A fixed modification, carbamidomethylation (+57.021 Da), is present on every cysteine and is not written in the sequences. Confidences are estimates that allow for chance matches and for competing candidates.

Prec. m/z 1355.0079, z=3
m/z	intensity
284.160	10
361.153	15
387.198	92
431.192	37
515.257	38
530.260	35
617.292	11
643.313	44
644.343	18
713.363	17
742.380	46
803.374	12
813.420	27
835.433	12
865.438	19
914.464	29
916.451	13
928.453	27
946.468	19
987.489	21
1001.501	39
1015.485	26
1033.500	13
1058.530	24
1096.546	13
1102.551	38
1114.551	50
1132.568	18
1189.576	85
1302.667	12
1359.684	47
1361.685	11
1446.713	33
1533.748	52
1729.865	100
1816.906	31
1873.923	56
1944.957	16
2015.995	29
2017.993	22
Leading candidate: ASLVCLSSQSVPFADVSWLAAGSPVSSGISTSTAVQQPDR - near certain, 99%
Chemical formula: C175H280N48O61S; Theoretical neutral mass: 4062.0004 Da; Error: +0.4 ppm; Explained intensity: 90%; Bonds covered: 22 of 39; Order not shown by the fragments: A1-L6, S7-Q9, P12-L19, P24-V25, P38-R40
Fragment matches:
m/z 284.160: internal SVP
m/z 361.153: internal CLS
m/z 387.198: y3
m/z 431.192: internal PFAD
m/z 515.257: y4
m/z 530.260: internal PFADV
m/z 617.292: internal PFADVS
m/z 643.313: y5
m/z 644.343: b6
m/z 713.363: b7-H2O
m/z 742.380: y6
m/z 813.420: y7
m/z 865.438: y17²⁺
m/z 914.464: y8
m/z 928.453: b9-H2O
m/z 946.468: b9
m/z 1001.501: y9
m/z 1015.485: b10-H2O
m/z 1033.500: b10
m/z 1102.551: y10
m/z 1114.551: b11-H2O
m/z 1132.568: b11
m/z 1189.576: y11
m/z 1302.667: y12
m/z 1359.684: y13
m/z 1446.713: y14
m/z 1533.748: y15
m/z 1729.865: y17
m/z 1816.906: y18
m/z 1873.923: y19
m/z 1944.957: y20
m/z 2015.995: y21

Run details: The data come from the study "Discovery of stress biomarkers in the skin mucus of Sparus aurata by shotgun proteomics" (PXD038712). The sample was obtained from Sparus aurata. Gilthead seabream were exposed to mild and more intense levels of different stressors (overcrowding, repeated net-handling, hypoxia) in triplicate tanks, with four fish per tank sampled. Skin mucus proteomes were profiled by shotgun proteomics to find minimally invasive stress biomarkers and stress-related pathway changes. Conditions of this sample: material: skin mucus; treatment: hypoxia. The proteins were cleaved with trypsin. MS used: Q Exactive.